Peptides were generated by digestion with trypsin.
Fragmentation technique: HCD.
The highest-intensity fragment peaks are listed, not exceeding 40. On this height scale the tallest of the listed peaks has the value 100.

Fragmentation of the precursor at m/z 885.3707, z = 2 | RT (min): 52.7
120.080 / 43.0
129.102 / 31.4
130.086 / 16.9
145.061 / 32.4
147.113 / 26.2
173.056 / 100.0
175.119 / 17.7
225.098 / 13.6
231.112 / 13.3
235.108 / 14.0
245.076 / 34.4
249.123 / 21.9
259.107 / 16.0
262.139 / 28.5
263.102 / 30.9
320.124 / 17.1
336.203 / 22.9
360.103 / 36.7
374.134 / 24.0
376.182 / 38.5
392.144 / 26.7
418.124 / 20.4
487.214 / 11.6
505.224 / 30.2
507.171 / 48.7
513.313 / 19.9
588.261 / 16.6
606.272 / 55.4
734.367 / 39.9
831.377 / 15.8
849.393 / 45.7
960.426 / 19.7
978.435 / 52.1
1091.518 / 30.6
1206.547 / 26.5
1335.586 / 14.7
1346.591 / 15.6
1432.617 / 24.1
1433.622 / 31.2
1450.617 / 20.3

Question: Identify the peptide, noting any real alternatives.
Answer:
  [Carbamyl]-EFDEDLEDKTENDK 0.99

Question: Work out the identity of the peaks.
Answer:
* 120.080 = imm F
* 129.102 = y1-18
* 130.086 = y1-17
* 145.061 = a1
* 147.113 = y1
* 173.056 = b1
* 235.108 = internal FD-28
* 245.076 = internal DE
* 262.139 = y2
* 263.102 = internal FD
* 320.124 = b2
* 360.103 = internal DED
* 374.134 = internal FDE-18
* 376.182 = y3
* 392.144 = internal FDE
* 487.214 = y4-18
* 505.224 = y4
* 507.171 = internal FDED
* 588.261 = y5-18
* 606.272 = y5
* 734.367 = y6
* 831.377 = y7-18
* 849.393 = y7
* 960.426 = y8-18
* 978.435 = y8
* 1091.518 = y9
* 1206.547 = y10
* 1335.586 = y11
* 1432.617 = y12-18
* 1433.622 = y12-18 isotope
* 1450.617 = y12

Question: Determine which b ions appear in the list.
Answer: b1 and b2.

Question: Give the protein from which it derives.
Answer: Neuronal-specific septin-3 (SEPTIN3, Q9UH03), residues 240 to 253.

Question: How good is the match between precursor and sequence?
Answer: theoretical_mz=885.3710; error=-0.4 ppm.